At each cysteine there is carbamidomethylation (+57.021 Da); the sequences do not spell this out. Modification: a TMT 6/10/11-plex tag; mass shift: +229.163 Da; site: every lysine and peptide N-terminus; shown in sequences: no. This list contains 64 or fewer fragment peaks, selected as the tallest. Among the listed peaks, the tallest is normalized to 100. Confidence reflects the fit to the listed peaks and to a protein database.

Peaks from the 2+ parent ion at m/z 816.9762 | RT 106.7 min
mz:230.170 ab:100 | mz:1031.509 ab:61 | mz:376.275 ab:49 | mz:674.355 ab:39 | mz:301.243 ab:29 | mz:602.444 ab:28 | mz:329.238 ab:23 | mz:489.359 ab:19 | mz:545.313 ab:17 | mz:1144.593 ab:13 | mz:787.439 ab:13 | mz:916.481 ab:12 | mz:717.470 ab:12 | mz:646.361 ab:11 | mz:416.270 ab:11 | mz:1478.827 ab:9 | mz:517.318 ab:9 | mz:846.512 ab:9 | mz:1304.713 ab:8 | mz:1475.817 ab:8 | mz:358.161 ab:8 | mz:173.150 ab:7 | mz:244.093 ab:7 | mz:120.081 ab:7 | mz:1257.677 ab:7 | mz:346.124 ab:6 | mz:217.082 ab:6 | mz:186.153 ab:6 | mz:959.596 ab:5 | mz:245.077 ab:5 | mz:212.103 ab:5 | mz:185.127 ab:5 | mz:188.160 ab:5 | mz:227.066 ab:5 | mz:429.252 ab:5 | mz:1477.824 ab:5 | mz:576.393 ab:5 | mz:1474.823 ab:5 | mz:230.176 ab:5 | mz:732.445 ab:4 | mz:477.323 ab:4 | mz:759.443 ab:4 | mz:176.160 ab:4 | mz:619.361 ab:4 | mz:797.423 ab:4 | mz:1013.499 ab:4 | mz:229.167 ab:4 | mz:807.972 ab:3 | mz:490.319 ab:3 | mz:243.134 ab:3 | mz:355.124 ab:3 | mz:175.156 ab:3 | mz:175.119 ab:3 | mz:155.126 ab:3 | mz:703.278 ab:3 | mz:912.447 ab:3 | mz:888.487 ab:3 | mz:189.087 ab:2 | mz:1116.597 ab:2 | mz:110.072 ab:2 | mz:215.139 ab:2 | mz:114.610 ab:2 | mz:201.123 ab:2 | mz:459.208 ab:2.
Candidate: VSEEIEDIIK
Est. probability: 99%
PTMs: only the fixed ones
Molecular formula: C67[13C]8H127N13[15N]2O24
Bond coverage: 9 of 9
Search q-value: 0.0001
From protein: Gamma-glutamylcyclotransferase (GGCT, O75223)
Residues: 172-181
Residues whose order the peaks leave open: none
Annotation: 189.087 = SE-CO internal, 215.139 = EI-CO internal, 217.082 = SE internal, 227.066 = ED-H2O internal, 230.170 = intact tag, 243.134 = EI internal, 245.077 = ED internal, 301.243 = a1+, 329.238 = b1+, 346.124 = SEE internal, 358.161 = IED internal, 376.275 = y1+, 416.270 = b2+, 459.208 = SEEI internal, 489.359 = y2+, 517.318 = a3+, 545.313 = b3+, 602.444 = y3+, 646.361 = a4+, 674.355 = b4+, 717.470 = y4+, 759.443 = a5+, 787.439 = b5+, 807.972 = prec-H2O++, 846.512 = y5+, 888.487 = a6+, 916.481 = b6+, 959.596 = y6+, 1013.499 = b7-H2O+, 1031.509 = b7+, 1116.597 = a8+, 1144.593 = b8+, 1257.677 = b9+, 1304.713 = y9+

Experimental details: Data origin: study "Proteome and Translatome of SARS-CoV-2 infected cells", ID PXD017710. The sample analysed here came from Homo sapiens. Conditions of this sample: run type: fraction series; material: cells; fraction: 1. The digestion used trypsin. Measured on Q Exactive HF (HCD).